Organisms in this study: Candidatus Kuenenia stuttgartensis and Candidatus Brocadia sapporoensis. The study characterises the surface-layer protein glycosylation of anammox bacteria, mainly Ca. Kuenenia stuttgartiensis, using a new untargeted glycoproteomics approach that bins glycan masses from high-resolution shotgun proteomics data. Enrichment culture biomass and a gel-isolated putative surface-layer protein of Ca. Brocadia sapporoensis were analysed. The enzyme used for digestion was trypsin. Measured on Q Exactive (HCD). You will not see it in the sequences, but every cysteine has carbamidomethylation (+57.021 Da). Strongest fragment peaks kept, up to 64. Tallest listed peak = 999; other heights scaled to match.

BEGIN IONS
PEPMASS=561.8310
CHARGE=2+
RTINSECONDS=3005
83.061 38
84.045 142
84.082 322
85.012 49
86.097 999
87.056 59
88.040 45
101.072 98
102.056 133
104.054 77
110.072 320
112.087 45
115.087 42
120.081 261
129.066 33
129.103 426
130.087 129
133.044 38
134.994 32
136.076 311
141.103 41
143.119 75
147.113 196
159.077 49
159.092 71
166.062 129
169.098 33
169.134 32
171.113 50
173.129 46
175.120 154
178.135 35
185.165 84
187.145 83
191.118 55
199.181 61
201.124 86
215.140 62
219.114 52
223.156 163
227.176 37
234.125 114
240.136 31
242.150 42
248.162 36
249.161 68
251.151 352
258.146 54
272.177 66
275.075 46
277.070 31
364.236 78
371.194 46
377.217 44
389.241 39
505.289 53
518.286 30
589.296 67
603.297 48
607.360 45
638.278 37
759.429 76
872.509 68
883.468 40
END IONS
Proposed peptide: LHILQELEK (firm, 99%)
Modifications: none
Elemental formula: C51H87N13O15
Theoretical neutral mass: 1121.6445 Da
Mass error: +2.7 ppm
Protein: Polyribonucleotide nucleotidyltransferase (pnp, A0A2C9CGM3)
Species: Kuenenia stuttgartiensis
Measured neutral mass: 1121.647 Da
Order taken from the database: L4-Q5, L7-E8
Fragment assignments:
- 147.11: y1+
- 389.24: y3+
- 518.29: y4+
- 759.43: y6+
- 872.51: y7+
- 505.29: y8++
- 251.15: b2+
- 364.24: b3+
- 129.10: y1-H2O+
- 130.09: y1-NH3+
- 258.15: y2-H2O+
- 223.16: a2+
- 371.19: int LQE
- 84.05: imm. E-H2O
- 84.08: imm. K-NH3
- 86.10: imm. L/I
- 101.07: imm. Q
- 102.06: imm. E
- 110.07: imm. H